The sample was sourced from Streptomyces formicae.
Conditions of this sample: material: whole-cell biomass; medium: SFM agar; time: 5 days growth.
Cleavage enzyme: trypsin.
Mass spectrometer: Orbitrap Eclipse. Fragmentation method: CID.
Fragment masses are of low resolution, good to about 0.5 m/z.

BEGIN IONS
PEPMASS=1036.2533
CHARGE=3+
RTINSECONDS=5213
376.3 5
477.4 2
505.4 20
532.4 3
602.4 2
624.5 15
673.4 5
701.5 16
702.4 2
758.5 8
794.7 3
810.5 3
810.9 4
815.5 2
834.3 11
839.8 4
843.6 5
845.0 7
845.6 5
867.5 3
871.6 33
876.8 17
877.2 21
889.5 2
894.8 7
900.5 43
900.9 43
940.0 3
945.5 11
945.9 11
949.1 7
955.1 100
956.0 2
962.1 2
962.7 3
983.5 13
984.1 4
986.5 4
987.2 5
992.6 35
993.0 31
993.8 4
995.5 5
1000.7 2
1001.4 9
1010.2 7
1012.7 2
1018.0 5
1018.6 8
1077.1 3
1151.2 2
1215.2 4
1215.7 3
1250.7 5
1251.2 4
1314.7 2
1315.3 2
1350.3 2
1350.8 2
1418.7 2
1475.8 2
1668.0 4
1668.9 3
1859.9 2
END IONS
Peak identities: 1418.7 (y12+) | 1859.9 (y17+) | 815.5 (b5+) | 624.5 (b6++) | 794.7 (b10++) | 962.1 (b13++) | 1012.7 (b14++) | 1077.1 (b15++) | 1215.2 (b17++) | 877.2 (b19+++) | 1350.3 (b20++) | 900.9 (b20+++) | 955.1 (b21+++) | 992.6 (b22+++) | 701.5 (b8++ or y12-NH3++) | 834.3 (b18+++ or y20-H2O+++)
Peptide call: [TMTpro]-GQVIIK[TMTpro]PGSVTPHTEFEAQAYIL [good, 90%]
Modified residues: a TMTpro tag on the N-terminus and a TMTpro tag on K6
Backbone bonds with an ion: 12 of 22
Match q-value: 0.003
Protein match: Elongation factor Tu (tuf, A0A291QDM5)
Location: 293-315
Protein's organism: Streptomyces formicae
Observed mass: 3105.738 Da
Cleavage: one end was not made by the enzyme
Residues the ladder does not order: G1-I5, P7-V10, P12-H13, F16-E17, A18-Q19